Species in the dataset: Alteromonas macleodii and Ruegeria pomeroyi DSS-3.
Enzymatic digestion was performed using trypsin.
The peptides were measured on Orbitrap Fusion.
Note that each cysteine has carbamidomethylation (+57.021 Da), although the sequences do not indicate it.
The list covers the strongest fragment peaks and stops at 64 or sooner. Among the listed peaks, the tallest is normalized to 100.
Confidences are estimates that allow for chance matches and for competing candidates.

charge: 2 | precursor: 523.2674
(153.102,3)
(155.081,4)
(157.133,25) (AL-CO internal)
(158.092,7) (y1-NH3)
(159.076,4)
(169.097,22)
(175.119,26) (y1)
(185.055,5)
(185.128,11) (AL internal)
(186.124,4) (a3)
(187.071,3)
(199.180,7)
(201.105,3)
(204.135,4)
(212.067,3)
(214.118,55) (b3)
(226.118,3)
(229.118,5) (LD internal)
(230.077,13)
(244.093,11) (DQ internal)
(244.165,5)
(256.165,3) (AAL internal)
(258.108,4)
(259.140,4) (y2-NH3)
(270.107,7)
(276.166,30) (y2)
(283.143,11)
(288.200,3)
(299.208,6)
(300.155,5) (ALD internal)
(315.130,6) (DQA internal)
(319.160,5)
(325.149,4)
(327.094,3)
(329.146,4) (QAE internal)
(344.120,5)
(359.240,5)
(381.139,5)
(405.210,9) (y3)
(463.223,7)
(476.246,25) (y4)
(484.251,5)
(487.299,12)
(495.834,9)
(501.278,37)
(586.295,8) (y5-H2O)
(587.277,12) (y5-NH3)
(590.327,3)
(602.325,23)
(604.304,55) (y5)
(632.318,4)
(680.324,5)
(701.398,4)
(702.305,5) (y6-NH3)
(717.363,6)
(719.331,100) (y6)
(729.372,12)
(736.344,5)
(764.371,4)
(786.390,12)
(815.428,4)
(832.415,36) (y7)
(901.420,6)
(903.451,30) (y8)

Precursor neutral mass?
It is 1044.520 Da, since (m/z − 1.00728) × 2 gives that value.

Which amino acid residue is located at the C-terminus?
R, arginine.

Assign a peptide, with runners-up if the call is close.
AAALDQAETR
Posterior probability: 0.99